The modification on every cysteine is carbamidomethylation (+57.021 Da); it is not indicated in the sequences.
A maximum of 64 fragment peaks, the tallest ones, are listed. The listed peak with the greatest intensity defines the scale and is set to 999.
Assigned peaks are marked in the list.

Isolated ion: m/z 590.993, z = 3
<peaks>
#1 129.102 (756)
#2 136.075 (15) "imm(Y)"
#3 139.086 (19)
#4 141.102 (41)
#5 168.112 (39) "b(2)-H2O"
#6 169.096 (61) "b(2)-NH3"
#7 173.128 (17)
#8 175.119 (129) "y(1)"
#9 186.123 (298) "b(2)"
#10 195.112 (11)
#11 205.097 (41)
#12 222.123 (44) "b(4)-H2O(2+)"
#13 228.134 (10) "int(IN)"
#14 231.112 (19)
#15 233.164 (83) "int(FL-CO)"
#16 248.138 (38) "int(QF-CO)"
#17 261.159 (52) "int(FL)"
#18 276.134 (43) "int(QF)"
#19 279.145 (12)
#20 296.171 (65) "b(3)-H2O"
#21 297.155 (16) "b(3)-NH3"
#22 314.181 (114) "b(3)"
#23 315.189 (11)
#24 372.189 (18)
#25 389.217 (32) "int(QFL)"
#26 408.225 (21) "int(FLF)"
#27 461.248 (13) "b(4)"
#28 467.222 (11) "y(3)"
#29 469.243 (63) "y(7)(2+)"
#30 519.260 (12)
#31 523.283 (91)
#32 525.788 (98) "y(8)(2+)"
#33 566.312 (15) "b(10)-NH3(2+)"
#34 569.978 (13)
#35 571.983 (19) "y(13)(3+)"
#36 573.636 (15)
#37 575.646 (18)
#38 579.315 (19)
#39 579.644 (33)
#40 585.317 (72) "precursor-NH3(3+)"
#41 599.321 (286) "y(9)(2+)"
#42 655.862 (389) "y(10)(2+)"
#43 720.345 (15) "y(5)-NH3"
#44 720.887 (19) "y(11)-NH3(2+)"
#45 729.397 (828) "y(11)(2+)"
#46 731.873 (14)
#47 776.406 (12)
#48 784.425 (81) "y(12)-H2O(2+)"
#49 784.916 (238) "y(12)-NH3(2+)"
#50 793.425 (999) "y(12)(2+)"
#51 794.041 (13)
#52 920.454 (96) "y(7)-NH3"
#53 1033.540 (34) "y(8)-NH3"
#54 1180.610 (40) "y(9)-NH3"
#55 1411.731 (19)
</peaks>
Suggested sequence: GKQFLFLSINRYER (prob. 99%)
Mods: none | Matched intensity: 78% | Backbone bonds with an ion: 9 of 13 | From protein: Alpha-1,3/1,6-mannosyltransferase ALG2 (Alg2, Q9DBE8) | Protein's organism: Mus musculus | Stretches of unproven order: S8-R11, Y12-E13

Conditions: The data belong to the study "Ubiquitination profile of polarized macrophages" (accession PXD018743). The sample derives from Mus musculus. Urea lysis, DTT reduction, iodoacetamide alkylation, trypsin digestion, C18 desalting, K-ε-GG antibody enrichment (PTMScan); nanoLC on 30 cm C18 column, Q Exactive Plus data-dependent top 10, positive mode. Recorded for this sample: material: macrophages; treatment: interleukin-4; extract: K-ε-GG ubiquitin remnant peptide enrichment. The protease here was trypsin. For these spectra the fragmentation method was HCD.